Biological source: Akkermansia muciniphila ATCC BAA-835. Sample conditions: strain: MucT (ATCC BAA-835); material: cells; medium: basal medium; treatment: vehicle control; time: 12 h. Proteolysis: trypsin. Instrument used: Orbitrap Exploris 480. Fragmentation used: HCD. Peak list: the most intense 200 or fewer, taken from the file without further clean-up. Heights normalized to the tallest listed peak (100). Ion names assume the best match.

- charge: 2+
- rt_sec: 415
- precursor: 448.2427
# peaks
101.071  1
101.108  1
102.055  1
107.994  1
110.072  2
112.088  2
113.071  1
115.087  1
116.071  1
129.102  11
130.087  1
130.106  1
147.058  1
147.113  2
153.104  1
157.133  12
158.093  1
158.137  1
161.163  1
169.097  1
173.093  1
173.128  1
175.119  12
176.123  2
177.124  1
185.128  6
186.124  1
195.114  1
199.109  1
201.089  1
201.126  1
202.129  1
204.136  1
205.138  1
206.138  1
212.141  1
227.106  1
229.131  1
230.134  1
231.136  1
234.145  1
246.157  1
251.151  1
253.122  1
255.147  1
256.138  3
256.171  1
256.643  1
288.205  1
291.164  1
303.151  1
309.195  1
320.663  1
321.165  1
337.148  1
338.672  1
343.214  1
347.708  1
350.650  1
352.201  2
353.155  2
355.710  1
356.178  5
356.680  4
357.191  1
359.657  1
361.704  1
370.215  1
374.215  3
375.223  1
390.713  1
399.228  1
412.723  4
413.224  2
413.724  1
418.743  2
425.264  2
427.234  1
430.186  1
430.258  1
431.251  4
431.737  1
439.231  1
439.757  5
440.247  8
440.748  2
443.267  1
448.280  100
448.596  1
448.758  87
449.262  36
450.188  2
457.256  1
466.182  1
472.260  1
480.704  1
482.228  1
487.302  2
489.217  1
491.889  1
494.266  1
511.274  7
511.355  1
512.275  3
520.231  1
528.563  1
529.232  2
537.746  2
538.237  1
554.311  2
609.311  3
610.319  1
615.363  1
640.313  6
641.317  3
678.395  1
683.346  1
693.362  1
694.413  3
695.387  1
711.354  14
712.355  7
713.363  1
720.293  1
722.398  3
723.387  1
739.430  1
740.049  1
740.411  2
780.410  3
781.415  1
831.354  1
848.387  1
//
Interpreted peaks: 175.119 y1, 246.157 y2, 374.215 y3, 511.274 y4, 256.138 y4(2+), 640.313 y5, 320.663 y5(2+), 711.354 y6, 356.178 y6(2+), 412.723 y7(2+), 185.128 b2, 158.093 y1-NH3, 229.131 y2-NH3, 357.191 y3-NH3, 157.133 a2, 439.231 parent-H2O(2+), 173.093 int(AE-CO), 201.089 int(AE), 101.071 imm. Q, 102.055 imm. E, 110.072 imm. H, 112.088 imm. R-NH3, 158.137 a2 M+1, 176.123 y1 M+1, 177.124 y1 M+2, 256.643 y4(2+) M+1, 356.680 y6(2+) M+1, 413.224 y7(2+) M+1, 413.724 y7(2+) M+2, 512.275 y4 M+1, 641.317 y5 M+1, 712.355 y6 M+1, 713.363 y6 M+2
Sequence: ALAEHQAR
ID confidence: firm, 99%
PTMs: none
Theoretical neutral mass: 894.4672 Da
Matched intensity: 24%
Backbone bonds with an ion: 7 of 7
Protein's organism: Akkermansia muciniphila
Residues the ladder does not order: none